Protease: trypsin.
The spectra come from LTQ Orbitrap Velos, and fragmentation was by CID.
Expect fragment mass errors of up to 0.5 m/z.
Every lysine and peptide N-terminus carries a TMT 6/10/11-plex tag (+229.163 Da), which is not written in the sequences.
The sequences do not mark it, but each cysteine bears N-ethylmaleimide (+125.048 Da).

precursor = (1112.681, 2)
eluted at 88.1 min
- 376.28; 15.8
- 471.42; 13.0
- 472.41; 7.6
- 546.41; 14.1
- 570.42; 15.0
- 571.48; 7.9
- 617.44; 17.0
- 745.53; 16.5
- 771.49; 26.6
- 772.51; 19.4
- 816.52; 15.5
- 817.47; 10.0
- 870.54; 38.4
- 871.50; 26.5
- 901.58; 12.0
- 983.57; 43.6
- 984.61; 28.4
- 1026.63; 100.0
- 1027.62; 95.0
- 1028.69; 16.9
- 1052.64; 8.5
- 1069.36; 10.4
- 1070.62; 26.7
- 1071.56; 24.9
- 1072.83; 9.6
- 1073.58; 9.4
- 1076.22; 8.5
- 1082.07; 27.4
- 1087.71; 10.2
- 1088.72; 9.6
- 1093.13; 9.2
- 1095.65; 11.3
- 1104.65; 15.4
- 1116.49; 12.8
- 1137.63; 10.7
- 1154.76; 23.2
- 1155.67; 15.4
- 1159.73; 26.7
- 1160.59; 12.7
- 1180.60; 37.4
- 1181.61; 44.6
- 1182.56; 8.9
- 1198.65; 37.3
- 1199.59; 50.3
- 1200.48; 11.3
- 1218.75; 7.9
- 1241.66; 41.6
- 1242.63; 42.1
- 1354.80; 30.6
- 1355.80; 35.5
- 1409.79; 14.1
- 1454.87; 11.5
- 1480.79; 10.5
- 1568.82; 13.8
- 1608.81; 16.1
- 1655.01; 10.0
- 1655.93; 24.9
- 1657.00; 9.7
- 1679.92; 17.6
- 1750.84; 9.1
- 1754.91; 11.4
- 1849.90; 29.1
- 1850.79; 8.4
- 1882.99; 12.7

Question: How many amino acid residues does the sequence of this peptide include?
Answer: Peptide length = 17 residues.

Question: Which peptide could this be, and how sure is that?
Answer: LQVSNVLSQPLAQAAVK - 99%

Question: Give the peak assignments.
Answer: 376.28 y1, 546.41 y3, 617.44 y4, 745.53 y5, 816.52 y6, 1026.63 y8, 1154.76 y9, 1241.66 y10, 1354.80 y11, 1655.01 y14, 471.42 b2, 570.42 b3, 771.49 b5, 870.54 b6, 983.57 b7, 1070.62 b8, 1198.65 b9, 1137.63 y9-NH3, 1052.64 b8-H2O, 1180.60 b9-H2O, 1181.61 b9-NH3, 817.47 y6 isotope, 871.50 b6 isotope, 984.61 b7 isotope, 1155.67 y9 isotope, 1182.56 b9-NH3 isotope

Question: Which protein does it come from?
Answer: Dolichyl-diphosphooligosaccharide--protein glycosyltransferase subunit 2 (Rpn2, Q9DBG6), residues 290 to 306.

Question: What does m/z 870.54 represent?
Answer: What appears at m/z 870.54 is b6, namely the first 6 residues (LQVSNV), charge 1+.